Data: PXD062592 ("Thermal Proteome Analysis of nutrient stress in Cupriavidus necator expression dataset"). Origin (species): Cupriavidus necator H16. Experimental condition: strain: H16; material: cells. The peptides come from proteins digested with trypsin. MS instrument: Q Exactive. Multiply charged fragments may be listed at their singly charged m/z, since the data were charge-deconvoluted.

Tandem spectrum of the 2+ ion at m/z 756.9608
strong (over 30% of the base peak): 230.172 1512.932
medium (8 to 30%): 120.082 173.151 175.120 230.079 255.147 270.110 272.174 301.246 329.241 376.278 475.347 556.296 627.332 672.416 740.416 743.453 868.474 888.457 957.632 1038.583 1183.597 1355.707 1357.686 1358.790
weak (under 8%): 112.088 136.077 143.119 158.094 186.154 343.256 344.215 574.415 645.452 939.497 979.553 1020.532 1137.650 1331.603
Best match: [TMT6plex]-GGPDALQAVVK[TMT6plex] (very strong, 99%)
Modifications: a TMT 6/10/11-plex tag on the N-terminus and a TMT 6/10/11-plex tag on K11
Chemical formula: C62[13C]8H119N15[15N]2O19
Calculated monoisotopic mass: 1511.9077 Da
Precursor mass error: -0.4 ppm
Share of listed intensity explained: 38%
Bond coverage: 8 of 10
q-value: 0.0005
Source protein: Probable extra-cytoplasmic solute receptor (H16_A0563, Q0KE59)
Location: 202-212
Observed mass: 1511.907 Da
Order taken from the database: G1-G2, P3-D4
Ions assigned: 230.172 -> whole tag, 270.110 -> internal GPD, 344.215 -> b(2), 376.278 -> y(1), 475.347 -> y(2), 556.296 -> b(4), 574.415 -> y(3), 627.332 -> b(5), 645.452 -> y(4), 740.416 -> b(6), 868.474 -> b(7), 957.632 -> y(7), 1038.583 -> b(9), 1137.650 -> b(10)